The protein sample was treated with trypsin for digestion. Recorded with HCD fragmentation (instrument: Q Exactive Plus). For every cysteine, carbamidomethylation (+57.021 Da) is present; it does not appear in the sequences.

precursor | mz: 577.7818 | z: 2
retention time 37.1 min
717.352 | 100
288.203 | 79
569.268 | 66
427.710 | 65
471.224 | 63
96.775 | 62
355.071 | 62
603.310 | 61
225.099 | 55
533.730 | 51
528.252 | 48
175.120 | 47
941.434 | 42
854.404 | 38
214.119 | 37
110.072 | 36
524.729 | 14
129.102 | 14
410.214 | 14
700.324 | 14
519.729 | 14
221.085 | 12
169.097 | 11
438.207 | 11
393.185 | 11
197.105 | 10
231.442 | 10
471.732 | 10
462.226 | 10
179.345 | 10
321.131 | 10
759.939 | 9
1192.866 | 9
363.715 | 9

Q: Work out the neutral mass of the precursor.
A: Mass (neutral) 1153.549 Da, computed as (m/z − 1.00728) × 2.

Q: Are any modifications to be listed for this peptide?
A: Nope.

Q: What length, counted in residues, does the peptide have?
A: Its length is 10 residues.

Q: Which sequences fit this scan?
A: {"VNSHNGEELR": 0.99}

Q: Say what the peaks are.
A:
110.072	immonium H
175.120	y1
197.105	internal-SH-CO
214.119	b2
225.099	internal-SH
288.203	y2
410.214	a4
427.710	y7(2+)
438.207	b4
462.226	y8-H2O(2+)
471.224	y8(2+)
519.729	y9-NH3(2+)
528.252	y9(2+)
569.268	precursor-NH3(2+)
603.310	y5
700.324	y6-NH3
717.352	y6
854.404	y7
941.434	y8